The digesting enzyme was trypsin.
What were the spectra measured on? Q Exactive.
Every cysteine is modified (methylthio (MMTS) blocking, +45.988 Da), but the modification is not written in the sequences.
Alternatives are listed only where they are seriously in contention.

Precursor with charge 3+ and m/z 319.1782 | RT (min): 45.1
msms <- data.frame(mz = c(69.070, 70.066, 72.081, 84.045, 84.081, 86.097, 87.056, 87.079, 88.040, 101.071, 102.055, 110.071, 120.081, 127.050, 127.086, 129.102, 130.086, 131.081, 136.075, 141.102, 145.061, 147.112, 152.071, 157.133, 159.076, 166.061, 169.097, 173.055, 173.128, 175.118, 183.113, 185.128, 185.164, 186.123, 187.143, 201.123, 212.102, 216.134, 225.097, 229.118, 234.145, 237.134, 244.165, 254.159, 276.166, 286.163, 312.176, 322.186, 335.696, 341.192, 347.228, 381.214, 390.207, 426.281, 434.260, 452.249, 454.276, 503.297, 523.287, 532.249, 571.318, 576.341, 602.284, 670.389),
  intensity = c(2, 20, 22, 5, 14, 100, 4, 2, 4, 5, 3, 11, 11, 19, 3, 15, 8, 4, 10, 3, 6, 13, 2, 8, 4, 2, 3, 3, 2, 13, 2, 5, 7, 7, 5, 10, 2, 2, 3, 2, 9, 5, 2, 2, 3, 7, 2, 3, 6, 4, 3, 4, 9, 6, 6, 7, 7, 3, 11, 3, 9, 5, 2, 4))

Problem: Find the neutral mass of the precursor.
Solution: Neutral mass = 3 × (m/z − 1.00728) = 954.513 Da.

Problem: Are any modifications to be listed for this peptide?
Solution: None.

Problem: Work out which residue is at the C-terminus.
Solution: That is lysine (K).

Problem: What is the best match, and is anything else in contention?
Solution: {"GDIVHSSLK": "good, 95%"}

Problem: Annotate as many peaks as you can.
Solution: imm V 72.081; imm K-NH3 84.081; imm L/I 86.097; imm D 88.040; imm H 110.071; y_1-H2O 129.102; y_1-NH3 130.086; a_2 145.061; y_1 147.112; b_2 173.055; int SL-CO 173.128; int SL-H2O 183.113; int SL 201.123; int HS 225.097; int DI 229.118; int VH 237.134; y_5++ 286.163; y_6++ 335.696; y_3 347.228; y_4 434.260; y_5 571.318; y_6 670.389

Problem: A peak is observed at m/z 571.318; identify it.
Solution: The ion at m/z 571.318 is y_5, corresponding to the last 5 residues (HSSLK), charge 1+.

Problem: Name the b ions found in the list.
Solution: b2.

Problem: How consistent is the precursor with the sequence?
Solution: The calculated m/z comes out at 319.1784, for an error of -0.7 ppm.

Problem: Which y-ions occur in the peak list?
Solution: y1, y3, y4, y5 and y6.